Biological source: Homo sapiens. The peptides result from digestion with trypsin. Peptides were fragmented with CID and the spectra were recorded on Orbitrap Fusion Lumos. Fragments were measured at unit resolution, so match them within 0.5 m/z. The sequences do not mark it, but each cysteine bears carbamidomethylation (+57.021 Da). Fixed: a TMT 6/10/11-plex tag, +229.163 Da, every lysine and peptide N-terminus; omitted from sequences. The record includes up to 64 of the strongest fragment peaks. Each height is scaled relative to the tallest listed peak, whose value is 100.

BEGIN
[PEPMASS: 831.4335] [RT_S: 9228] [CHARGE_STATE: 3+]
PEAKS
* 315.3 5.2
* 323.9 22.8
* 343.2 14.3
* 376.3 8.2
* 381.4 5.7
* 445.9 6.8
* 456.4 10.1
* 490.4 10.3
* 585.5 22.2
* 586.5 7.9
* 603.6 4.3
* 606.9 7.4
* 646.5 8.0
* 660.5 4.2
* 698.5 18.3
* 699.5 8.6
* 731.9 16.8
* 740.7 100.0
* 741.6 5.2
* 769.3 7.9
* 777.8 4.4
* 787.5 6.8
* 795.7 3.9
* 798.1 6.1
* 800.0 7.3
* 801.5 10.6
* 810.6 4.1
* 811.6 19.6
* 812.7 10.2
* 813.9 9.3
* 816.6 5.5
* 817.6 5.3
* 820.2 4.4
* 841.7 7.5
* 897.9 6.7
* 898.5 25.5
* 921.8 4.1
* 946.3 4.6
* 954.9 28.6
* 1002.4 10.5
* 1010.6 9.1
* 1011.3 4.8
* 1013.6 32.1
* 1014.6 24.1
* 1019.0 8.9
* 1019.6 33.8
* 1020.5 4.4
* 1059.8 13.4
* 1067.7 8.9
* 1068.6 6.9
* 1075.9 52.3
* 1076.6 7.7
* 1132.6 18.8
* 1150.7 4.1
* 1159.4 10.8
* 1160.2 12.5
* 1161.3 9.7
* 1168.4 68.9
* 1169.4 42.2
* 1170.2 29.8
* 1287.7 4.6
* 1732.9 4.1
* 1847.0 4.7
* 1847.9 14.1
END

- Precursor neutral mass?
  Subtract 1.00728 from the m/z and multiply the result by 3: 2491.279 Da.

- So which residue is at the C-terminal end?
  Lysine, i.e. K.

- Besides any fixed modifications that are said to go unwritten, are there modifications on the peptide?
  No reportable modification.

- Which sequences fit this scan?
  LIEIISDCNWEEDRNK
Probability: 99%

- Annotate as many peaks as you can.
  y1 at 376.3 | y2 at 490.4 | y3 at 646.5 | y3++ at 323.9 | y4++ at 381.4 | y5++ at 445.9 | y6 at 1019.6 | y7++ at 603.6 | y8++ at 660.5 | y9++ at 740.7 | y10++ at 798.1 | y11++ at 841.7 | y12++ at 897.9 | y13++ at 954.9 | y14++ at 1019.0 | y15++ at 1075.9 | b1 at 343.2 | b2 at 456.4 | b3 at 585.5 | b4 at 698.5 | b5 at 811.6 | b7 at 1013.6 | b9 at 1287.7 | b13 at 1847.0 | a1 at 315.3 | b14++ or y6-NH3 at 1002.4 | b3 13C at 586.5 | b4 13C at 699.5 | b5 13C at 812.7 | b7 13C at 1014.6 | y6 13C at 1020.5

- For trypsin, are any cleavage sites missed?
  The peptide has 1, after R14.

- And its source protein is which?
  MAX gene-associated protein (MGA, Q8IWI9), residues 1335 to 1350.

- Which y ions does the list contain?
  y1, y2, y3, y4, y5, y6, y7, y8, y9, y10, y11, y12, y13, y14 and y15.